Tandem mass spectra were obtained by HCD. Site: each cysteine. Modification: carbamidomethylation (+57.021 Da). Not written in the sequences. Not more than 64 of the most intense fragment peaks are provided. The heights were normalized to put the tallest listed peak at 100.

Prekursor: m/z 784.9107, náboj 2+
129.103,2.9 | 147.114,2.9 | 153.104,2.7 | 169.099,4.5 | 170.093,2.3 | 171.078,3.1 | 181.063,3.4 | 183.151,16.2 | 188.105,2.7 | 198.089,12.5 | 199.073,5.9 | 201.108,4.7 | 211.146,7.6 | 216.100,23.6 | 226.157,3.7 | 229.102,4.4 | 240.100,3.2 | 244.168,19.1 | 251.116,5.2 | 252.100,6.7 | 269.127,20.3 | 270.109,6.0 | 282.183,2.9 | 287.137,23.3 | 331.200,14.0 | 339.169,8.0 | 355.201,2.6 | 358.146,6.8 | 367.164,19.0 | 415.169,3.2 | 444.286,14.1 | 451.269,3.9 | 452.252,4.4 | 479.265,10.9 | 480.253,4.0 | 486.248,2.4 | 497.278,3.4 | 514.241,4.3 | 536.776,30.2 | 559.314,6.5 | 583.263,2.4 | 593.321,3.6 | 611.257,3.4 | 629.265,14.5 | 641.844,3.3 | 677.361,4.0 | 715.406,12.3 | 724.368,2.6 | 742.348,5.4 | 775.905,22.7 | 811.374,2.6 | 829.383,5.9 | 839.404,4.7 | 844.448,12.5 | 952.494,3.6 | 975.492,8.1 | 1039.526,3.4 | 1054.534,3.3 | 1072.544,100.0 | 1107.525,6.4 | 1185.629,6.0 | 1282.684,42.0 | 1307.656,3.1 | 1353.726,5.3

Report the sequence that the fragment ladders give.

A neutral mass of 1567.807 Da follows from the precursor at m/z 784.9107 with charge 2+.

In the y series, reading runs from the C-terminus and begins at water plus a proton (19.018):
y1 147.114: +128.096 = K
y2 244.168: +97.054 = P
y3 331.200: +87.032 = S
y4 444.286: +113.086 = L/I
y5 559.314: +115.028 = D
y(n) 715.406: +156.092 = a gap that fits R, or G + V (order open)
y(n) 844.448: +129.042 = E
y(n) 975.492: +131.044 = M
y(n) 1072.544: +97.052 = P
y(n) 1185.629: +113.085 = L/I
y(n) 1282.684: +97.055 = P
y(n) 1353.726: +71.042 = A
MH+ - last y ion: 215.09 = a gap that fits N + T, or Q + S (order open)

b series, reading in from the N-terminus, initial value a proton (1.007):
b2 216.100: +215.093 = a gap that fits N + T, or Q + S (order open)
b3 287.137: +71.037 = A
b5 497.278: +210.141 = a gap that fits L/I + P (order open)

Combined: <gap 215.093>APLPME<gap 156.092>DLSPK. These steps give only the mass of each gap. Mass does not tell L from I, so L stands for either.

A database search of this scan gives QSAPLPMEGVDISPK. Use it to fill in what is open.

Gap 215.093 -> QS (215.091)
Gap 156.092 -> GV (156.090)
Peptide mass: 1567.792 Da (calculated).

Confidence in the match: secure, 99%
Peak labels:
* 147.114 = y1
* 244.168 = y2
* 331.200 = y3
* 444.286 = y4
* 559.314 = y5
* 715.406 = y7
* 844.448 = y8
* 975.492 = y9
* 1072.544 = y10
* 536.776 = y10^2
* 1185.629 = y11
* 593.321 = y11^2
* 1282.684 = y12
* 641.844 = y12^2
* 1353.726 = y13
* 677.361 = y13^2
* 216.100 = b2
* 287.137 = b3
* 497.278 = b5
* 129.103 = y1-H2O
* 226.157 = y2-H2O
* 1054.534 = y10-H2O
* 198.089 = b2-H2O
* 199.073 = b2-NH3
* 269.127 = b3-H2O
* 270.109 = b3-NH3
* 367.164 = b4-NH3
* 479.265 = b5-H2O
* 480.253 = b5-NH3
* 1107.525 = b11-H2O
* 188.105 = a2
* 775.905 = parent-H2O^2
* 169.099 = int(AP)
* 183.151 = int(PL-CO)
* 201.108 = int(PM-CO)
* 211.146 = int(PL)
* 229.102 = int(PM)
* 282.183 = int(APL)
* 358.146 = int(PME)
* 415.169 = int(PMEG)
* 514.241 = int(PMEGV)
* 629.265 = int(PMEGVD)